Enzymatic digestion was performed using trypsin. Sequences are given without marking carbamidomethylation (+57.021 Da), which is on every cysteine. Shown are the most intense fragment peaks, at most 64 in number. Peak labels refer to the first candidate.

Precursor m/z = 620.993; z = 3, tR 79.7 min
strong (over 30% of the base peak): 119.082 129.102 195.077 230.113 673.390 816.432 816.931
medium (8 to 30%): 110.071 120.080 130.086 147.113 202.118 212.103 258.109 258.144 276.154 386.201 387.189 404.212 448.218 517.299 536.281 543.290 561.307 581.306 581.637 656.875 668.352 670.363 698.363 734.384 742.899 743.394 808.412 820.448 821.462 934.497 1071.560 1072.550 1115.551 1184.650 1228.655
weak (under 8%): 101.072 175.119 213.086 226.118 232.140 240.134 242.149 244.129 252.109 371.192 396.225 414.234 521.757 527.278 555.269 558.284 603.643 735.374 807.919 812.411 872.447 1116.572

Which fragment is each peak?
101.072 is immonium Q; 110.071 is immonium H; 120.080 is immonium F; 129.102 is y1-H2O; 130.086 is y1-NH3; 147.113 is y1; 202.118 is a2; 212.103 is b2-H2O; 213.086 is b2-NH3; 230.113 is b2; 242.149 is internal-IQ; 244.129 is internal-DK; 252.109 is internal-HN; 258.109 is internal-QE; 258.144 is y2-H2O; 276.154 is y2; 371.192 is internal-IQE; 386.201 is y3-H2O; 387.189 is y3-NH3; 404.212 is y3; 414.234 is internal-GDKI; 448.218 is internal-FGDK; 517.299 is y4; 527.278 is y9-H2O++; 536.281 is y9++; 656.875 is y11++; 673.390 is y6; 734.384 is y13-NH3++; 742.899 is y13++; 743.394 is y13++ iso1; 807.919 is y14-NH3++; 816.432 is y14++; 816.931 is y14++ iso1; 820.448 is y7; 934.497 is y8; 1071.560 is y9; 1184.650 is y10

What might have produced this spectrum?
TQFGDKIHNFGVIQEK
Chance of being right: 99%

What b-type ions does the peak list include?
b2.

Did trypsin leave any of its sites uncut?
No cut occurred after K6, so the count is 1.